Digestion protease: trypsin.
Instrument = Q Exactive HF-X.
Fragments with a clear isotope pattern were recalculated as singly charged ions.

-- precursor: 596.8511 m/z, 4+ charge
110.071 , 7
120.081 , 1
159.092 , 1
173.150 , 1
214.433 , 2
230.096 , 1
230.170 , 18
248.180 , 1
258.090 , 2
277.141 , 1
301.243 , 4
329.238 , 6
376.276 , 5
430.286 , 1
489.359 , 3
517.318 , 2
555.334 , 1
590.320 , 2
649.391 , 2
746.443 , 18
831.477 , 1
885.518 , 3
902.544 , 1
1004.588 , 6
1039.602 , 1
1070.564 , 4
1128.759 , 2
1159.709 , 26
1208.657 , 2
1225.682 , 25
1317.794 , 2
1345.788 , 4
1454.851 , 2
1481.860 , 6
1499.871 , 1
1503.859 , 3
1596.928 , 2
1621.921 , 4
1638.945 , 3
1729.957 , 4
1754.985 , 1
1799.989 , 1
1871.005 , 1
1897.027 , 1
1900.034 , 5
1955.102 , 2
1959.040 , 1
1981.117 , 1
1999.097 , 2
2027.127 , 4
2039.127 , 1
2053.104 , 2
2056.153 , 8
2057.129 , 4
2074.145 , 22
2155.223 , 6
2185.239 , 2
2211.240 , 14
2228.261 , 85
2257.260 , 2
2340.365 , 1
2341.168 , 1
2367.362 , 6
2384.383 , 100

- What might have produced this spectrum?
  [TMT6plex]-VTSLGK[TMT6plex]DWHRPC[Carbamidomethyl]LK[TMT6plex], 0.99

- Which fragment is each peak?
  110.071 = immonium H, 159.092 = immonium W, 230.170 = whole tag, 301.243 = a(1), 329.238 = b(1), 376.276 = y(1), 430.286 = b(2), 489.359 = y(2), 517.318 = b(3), 649.391 = y(3), 746.443 = y(4), 885.518 = y(5)-NH3, 902.544 = y(5), 1039.602 = y(6), 1159.709 = b(7), 1208.657 = y(7)-NH3, 1225.682 = y(7), 1317.794 = a(8), 1345.788 = b(8), 1621.921 = b(10)-NH3, 1638.945 = b(10), 1754.985 = y(10), 1955.102 = y(12), 2039.127 = y(13)-NH3, 2056.153 = y(13), 2384.383 = prec

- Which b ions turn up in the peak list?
  b1, b2, b3, b7, b8 and b10.

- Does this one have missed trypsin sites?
  1 found, after K6.